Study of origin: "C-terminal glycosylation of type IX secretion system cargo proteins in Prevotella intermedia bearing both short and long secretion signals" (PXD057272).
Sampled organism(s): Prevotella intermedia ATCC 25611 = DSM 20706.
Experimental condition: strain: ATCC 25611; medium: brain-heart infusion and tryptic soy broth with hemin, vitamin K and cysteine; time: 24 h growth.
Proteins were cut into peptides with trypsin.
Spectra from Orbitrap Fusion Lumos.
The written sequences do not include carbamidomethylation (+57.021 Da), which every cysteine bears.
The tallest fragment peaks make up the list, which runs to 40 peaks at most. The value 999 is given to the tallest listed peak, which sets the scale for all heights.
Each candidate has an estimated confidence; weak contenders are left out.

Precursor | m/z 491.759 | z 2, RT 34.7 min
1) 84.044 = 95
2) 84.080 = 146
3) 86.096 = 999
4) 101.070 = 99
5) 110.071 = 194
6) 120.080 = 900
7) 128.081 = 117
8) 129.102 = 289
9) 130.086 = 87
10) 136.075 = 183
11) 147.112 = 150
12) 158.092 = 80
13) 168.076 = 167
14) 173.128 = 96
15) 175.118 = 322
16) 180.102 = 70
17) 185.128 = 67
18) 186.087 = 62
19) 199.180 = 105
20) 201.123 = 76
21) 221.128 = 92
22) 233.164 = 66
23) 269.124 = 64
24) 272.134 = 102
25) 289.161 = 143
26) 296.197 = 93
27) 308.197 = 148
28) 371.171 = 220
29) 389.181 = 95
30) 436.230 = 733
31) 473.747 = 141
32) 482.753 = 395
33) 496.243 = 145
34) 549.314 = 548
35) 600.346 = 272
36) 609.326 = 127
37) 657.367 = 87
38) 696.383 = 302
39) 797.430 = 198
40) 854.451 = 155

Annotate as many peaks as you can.
175.118 = y1 +R, 289.161 = y2 +N, 436.230 = y3 +F, 549.314 = y4 +L, 696.383 = y5 +F, 797.430 = y6 +T, 854.451 = y7 +G, 186.087 = b2 +QG, 272.134 = y2-NH3, 168.076 = b2-H2O, 269.124 = b3-H2O, 101.070 = a1, 158.092 = a2, 482.753 = precursor-H2O++, 84.044 = immonium Q-NH3, 86.096 = immonium L/I, 120.080 = immonium F

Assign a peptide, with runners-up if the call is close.
* QGTFLFNR, 99%

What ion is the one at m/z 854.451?
What appears at m/z 854.451 is y7, namely the last 7 residues (GTFLFNR), charge 1+.

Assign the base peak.
Ion immonium L/I is the peak at m/z 86.096: the immonium ion of leucine or isoleucine.

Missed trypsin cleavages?
There are none.

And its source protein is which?
GNAT family N-acetyltransferase (CTM59_02800, A0A2M8TMB2), residues 24 to 31 (shared; other genes: 12).